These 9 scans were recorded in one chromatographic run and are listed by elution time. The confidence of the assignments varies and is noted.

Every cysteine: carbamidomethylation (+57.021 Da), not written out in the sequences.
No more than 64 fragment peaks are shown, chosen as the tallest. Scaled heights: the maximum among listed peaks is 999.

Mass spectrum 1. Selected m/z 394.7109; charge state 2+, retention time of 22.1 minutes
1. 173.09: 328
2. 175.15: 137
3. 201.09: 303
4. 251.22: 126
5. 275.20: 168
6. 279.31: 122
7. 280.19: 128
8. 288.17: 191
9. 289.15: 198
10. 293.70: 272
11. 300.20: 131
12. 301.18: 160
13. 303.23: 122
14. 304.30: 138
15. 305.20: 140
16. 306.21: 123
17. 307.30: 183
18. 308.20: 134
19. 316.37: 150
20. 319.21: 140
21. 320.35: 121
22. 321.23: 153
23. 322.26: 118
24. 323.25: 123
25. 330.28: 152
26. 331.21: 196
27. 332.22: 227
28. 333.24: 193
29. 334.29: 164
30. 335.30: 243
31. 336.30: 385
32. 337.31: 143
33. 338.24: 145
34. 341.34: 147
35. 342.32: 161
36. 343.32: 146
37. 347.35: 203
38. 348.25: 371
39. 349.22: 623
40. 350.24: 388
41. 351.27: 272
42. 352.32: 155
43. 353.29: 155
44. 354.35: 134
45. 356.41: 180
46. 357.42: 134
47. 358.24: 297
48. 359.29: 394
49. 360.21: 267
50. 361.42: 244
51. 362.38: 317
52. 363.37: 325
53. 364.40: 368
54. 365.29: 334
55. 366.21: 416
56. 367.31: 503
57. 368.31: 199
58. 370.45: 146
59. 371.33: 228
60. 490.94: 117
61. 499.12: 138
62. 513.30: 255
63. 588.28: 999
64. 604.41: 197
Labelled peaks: none
Candidate: unidentified

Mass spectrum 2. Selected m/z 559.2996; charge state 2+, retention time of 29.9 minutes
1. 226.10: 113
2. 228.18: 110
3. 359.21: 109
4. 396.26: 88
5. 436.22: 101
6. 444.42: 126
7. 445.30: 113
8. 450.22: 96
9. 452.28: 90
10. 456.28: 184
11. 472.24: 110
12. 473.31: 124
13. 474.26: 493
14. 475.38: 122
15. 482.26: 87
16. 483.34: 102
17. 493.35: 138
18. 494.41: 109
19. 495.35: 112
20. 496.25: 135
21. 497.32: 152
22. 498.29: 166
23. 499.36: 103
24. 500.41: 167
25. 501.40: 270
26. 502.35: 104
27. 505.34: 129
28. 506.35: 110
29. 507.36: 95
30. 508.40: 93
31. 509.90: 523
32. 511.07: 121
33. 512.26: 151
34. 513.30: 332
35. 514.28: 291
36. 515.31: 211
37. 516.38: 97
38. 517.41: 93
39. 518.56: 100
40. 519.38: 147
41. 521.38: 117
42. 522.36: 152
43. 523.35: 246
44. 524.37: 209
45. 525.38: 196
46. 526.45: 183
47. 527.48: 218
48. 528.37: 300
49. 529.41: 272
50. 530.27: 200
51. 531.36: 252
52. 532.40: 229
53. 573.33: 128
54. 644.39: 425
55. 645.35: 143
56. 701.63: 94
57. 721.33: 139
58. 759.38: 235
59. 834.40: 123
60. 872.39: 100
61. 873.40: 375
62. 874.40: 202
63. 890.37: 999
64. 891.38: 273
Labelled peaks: {"573.33": "y5", "644.39": "y6 +A", "759.38": "y7 +D", "890.37": "y8 +M", "509.90": "y9 2+ +K", "228.18": "b2 +VK", "359.21": "b3 +M", "872.39": "y8-H2O", "873.40": "y8-NH3", "456.28": "b4-H2O or y4-H2O", "474.26": "y4 or b4", "645.35": "y6 13C", "874.40": "y8-NH3 13C", "891.38": "y8 13C"}
Candidate: VKMDAVPTEK, 90%
Chemical formula: C48H84N12O16S
Calculated monoisotopic mass: 1116.5849 Da
Mass error: -0.2 ppm
Intensity explained: 36%
Stretches of unproven order: V6-K10

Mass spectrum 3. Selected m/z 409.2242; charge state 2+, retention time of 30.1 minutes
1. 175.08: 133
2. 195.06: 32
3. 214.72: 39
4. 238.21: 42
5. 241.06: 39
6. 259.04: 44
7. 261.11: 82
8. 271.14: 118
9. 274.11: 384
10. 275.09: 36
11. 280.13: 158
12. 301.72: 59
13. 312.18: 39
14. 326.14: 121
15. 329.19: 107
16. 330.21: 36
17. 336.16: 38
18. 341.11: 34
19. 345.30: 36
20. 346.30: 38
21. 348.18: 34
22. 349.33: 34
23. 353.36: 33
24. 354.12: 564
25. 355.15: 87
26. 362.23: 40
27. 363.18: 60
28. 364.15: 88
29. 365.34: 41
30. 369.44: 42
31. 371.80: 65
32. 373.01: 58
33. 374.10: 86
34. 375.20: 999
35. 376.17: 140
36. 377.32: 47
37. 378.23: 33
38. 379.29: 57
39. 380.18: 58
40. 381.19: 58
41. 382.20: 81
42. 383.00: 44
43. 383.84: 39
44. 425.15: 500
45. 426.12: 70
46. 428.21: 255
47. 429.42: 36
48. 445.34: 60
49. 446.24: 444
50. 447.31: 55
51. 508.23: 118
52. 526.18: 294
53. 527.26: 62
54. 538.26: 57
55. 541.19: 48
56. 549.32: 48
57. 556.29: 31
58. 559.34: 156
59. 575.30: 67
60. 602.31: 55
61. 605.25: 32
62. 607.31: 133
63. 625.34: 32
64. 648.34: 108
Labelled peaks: {"175.08": "y1 +R", "274.11": "y2 +V", "375.20": "y3 +T", "446.24": "y4 +A", "559.34": "y5 +L", "280.13": "y5 2+", "259.04": "b2 +EE", "428.21": "y4-H2O", "241.06": "b2-H2O", "354.12": "b3-H2O", "425.15": "b4-H2O", "526.18": "b5-H2O", "625.34": "b6-H2O", "355.15": "b3-H2O 13C", "376.17": "y3 13C", "426.12": "b4-H2O 13C", "447.31": "y4 13C", "527.26": "b5-H2O 13C"}
Candidate: EELATVR, 85%
Chemical formula: C34H60N10O13
Calculated monoisotopic mass: 816.4341 Da
Mass error: -0.3 ppm
Intensity explained: 63%
Stretches of unproven order: none

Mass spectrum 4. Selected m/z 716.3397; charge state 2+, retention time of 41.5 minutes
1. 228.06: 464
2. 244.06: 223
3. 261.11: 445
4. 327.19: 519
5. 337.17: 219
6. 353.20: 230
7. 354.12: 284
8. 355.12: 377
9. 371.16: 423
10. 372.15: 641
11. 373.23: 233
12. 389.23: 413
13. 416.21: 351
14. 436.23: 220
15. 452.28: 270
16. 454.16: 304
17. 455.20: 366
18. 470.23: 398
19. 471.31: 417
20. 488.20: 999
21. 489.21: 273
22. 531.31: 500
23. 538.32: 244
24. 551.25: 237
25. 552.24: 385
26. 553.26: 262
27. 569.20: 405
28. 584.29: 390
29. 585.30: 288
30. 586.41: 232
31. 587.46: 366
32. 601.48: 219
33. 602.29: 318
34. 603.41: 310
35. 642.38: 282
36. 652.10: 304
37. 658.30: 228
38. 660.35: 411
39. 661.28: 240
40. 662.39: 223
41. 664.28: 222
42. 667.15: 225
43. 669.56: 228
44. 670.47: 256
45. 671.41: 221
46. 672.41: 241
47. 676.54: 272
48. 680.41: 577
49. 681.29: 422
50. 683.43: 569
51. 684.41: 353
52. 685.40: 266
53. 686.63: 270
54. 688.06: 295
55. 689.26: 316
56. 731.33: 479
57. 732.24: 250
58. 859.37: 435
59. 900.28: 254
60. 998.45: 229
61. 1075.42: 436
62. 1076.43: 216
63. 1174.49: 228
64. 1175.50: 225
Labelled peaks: {"416.21": "y3 +LQR", "531.31": "y4 +D", "660.35": "y5 +E", "731.33": "y6 +A", "859.37": "y7 +Q", "1075.42": "y9 +SE", "538.32": "y9 2+", "1174.49": "y10 +V", "998.45": "b9-H2O", "732.24": "y6 13C", "1076.43": "y9 13C"}
Candidate: QEVSEQAEDLQR, 99%
Chemical formula: C57H94N18O25
Calculated monoisotopic mass: 1430.6638 Da
Mass error: +0.8 ppm
Intensity explained: 18%
Stretches of unproven order: Q1-E2, S4-E5, L10-R12

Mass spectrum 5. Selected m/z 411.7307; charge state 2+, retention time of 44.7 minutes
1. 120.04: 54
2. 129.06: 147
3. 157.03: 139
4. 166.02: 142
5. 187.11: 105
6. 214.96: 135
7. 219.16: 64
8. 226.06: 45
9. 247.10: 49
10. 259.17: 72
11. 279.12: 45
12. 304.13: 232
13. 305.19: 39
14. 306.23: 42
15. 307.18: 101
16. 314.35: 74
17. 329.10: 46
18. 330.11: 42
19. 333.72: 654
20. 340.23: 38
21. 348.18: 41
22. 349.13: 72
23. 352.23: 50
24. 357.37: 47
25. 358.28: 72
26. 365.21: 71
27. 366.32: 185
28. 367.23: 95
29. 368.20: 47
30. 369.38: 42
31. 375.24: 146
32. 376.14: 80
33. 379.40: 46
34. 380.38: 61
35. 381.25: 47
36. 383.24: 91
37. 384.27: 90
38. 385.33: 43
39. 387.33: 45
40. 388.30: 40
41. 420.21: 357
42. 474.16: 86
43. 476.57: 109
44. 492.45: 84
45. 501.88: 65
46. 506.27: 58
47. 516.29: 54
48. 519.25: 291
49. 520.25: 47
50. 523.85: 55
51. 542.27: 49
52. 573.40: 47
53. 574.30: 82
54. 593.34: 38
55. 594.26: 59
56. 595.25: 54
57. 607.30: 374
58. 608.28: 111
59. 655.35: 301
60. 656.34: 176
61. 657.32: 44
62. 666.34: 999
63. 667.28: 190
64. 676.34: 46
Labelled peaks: {"307.18": "y2 +CK", "420.21": "y3 +L", "519.25": "y4 +V", "666.34": "y5 +F", "333.72": "y5 2+", "383.24": "y6 2+ +V", "157.03": "b2 +GV", "304.13": "b3 +F", "516.29": "b5 +VL", "676.34": "b6 +C", "375.24": "a4", "129.06": "a2 or y1-H2O", "120.04": "imm(F)", "520.25": "y4 13C", "667.28": "y5 13C"}
Candidate: GVFVLCK, 90%
Chemical formula: C38H63N9O9S
Calculated monoisotopic mass: 821.4469 Da
Mass error: -0.1 ppm
Intensity explained: 48%
Stretches of unproven order: none

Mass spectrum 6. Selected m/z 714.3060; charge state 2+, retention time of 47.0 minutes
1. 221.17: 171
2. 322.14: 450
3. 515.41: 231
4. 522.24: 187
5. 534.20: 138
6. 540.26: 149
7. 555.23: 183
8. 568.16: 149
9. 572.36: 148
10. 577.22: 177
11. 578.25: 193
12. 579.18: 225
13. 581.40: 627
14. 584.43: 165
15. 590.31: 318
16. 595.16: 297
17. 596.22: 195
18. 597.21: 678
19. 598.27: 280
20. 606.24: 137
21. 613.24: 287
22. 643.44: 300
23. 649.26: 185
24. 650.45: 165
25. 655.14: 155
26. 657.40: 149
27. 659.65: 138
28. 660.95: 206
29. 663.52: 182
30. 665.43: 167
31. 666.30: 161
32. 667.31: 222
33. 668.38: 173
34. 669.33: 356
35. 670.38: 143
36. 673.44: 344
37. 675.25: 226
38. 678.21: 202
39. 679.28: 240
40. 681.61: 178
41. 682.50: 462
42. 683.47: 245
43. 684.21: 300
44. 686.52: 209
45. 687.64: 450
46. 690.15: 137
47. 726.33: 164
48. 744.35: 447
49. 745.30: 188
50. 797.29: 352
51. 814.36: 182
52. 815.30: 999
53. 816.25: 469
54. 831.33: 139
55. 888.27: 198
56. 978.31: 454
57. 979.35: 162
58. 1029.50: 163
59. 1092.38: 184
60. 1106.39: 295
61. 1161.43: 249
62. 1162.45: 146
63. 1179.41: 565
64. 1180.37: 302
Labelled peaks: none
Candidate: no reliable match

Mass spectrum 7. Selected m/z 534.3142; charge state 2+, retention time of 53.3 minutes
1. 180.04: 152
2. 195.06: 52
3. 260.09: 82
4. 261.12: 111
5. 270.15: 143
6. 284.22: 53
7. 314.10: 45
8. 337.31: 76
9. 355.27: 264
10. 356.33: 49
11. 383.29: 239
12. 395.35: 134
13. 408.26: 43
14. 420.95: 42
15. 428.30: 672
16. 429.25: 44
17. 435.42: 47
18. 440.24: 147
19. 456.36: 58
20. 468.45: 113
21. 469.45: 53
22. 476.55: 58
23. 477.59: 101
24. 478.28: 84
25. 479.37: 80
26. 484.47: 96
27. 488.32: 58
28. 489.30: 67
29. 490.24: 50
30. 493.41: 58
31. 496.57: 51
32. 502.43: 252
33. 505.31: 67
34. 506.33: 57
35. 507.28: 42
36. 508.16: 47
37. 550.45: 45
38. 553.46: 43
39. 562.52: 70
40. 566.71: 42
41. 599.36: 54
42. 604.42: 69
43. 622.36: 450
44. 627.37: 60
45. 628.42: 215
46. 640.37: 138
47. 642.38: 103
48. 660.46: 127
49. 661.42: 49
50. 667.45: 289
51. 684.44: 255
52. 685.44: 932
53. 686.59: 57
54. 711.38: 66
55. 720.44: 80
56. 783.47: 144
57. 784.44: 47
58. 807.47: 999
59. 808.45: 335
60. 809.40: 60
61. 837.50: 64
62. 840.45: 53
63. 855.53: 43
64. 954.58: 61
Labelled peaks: none
Candidate: not identified

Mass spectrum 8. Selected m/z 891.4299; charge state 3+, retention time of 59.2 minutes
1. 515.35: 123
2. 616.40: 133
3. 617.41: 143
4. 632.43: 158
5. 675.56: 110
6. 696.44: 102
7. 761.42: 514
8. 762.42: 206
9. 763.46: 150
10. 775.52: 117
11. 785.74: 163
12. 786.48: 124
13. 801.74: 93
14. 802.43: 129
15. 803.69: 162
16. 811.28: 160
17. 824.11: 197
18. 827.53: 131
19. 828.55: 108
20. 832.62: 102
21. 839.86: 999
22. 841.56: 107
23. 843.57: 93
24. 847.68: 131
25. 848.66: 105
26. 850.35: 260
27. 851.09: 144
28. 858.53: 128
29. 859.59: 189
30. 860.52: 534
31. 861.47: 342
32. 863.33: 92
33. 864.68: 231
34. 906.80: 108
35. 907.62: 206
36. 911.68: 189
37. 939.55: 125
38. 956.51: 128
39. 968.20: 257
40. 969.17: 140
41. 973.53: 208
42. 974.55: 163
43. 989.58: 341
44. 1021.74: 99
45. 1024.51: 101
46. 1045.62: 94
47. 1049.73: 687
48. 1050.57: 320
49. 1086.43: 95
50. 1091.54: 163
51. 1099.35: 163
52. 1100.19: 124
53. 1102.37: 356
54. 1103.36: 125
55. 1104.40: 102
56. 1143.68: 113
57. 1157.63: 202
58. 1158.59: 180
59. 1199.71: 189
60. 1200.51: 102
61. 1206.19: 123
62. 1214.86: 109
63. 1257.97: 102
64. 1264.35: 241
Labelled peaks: {"632.43": "y6", "761.42": "y7 +E", "860.52": "y8 +V", "973.53": "y9 +L", "827.53": "b8", "1199.71": "b21 2+", "1102.37": "y19 2+ or y10", "762.42": "y7 13C", "861.47": "y8 13C", "974.55": "y9 13C"}
Candidate: LGDALDQNEKEEEVELVEDELGAK, 90%
Chemical formula: C112H182N28O47
Calculated monoisotopic mass: 2671.2712 Da
Mass error: -1.3 ppm
Intensity explained: 23%
Protein: Beta propeller protein (TCDM_10706, V5D2J8)
Residues: 317-340
Stretches of unproven order: L1-N8, E9-E15, D19-L21, G22-K24

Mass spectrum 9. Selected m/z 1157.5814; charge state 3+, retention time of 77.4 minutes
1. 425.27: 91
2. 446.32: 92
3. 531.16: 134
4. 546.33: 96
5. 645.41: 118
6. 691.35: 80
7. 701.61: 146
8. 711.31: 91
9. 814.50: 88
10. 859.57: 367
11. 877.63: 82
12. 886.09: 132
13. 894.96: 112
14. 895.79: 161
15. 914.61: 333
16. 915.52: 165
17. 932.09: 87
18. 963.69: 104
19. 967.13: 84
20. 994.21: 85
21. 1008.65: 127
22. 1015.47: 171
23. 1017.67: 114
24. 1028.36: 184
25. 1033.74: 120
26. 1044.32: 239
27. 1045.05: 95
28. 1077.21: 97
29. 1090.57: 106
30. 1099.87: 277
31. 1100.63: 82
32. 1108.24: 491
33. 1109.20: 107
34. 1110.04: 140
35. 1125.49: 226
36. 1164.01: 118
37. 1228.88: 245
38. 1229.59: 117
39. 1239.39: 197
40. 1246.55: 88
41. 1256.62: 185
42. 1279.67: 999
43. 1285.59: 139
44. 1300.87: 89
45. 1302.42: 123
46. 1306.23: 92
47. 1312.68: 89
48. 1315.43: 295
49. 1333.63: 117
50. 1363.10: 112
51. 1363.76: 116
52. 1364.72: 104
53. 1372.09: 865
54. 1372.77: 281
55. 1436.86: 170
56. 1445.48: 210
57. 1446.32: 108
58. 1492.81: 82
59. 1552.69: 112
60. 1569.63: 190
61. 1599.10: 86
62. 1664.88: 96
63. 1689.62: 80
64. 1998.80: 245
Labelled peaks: {"701.61": "y6", "859.57": "y15 2+", "894.96": "y16 2+ +A", "1044.32": "y19 2+ +NAL", "1108.24": "y20 2+ +Q", "1228.88": "y22 2+ +QI", "1279.67": "y23 2+ +T", "1372.09": "y25 2+ +NA", "1445.48": "y26 2+ +M[Oxidation]", "914.61": "b8", "1015.47": "b9 +T", "1256.62": "b11 +QI", "1569.63": "b14 +QNA", "877.63": "b16 2+ +LA", "1492.81": "y27-H2O 2+", "711.31": "b6-H2O", "1125.49": "b10-H2O", "1552.69": "b14-NH3", "1664.88": "b15-H2O", "1312.68": "b24-H2O 2+", "915.52": "b8 13C"}
Candidate: [Gln->pyro-Glu]-QIEDIM[Oxidation]NATQIQNALASTDDQIKTQLAQLEK, 90%
Chemical formula: C146H244N40O55S
Calculated monoisotopic mass: 3469.7246 Da
Mass error: -0.7 ppm
Intensity explained: 50%
Protein: Paraflagellar rod protein 3 (TCDM_07792, V5BDW8)
Residues: 165-195
Stretches of unproven order: Q1-I5, N7-A8, Q10-I11, N13-A14, S17-Q25, L26-K31

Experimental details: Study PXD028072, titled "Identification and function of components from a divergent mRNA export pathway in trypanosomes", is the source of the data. The sample under study is from Trypanosoma cruzi Dm28c. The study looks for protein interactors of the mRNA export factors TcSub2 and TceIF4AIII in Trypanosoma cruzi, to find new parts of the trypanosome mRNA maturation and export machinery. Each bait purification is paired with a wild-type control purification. Sample details: strain: Dm28c; genotype: wild type. The peptides result from digestion with trypsin. MS used: LTQ Orbitrap XL ETD. Fragment m/z values are accurate only to about 0.5.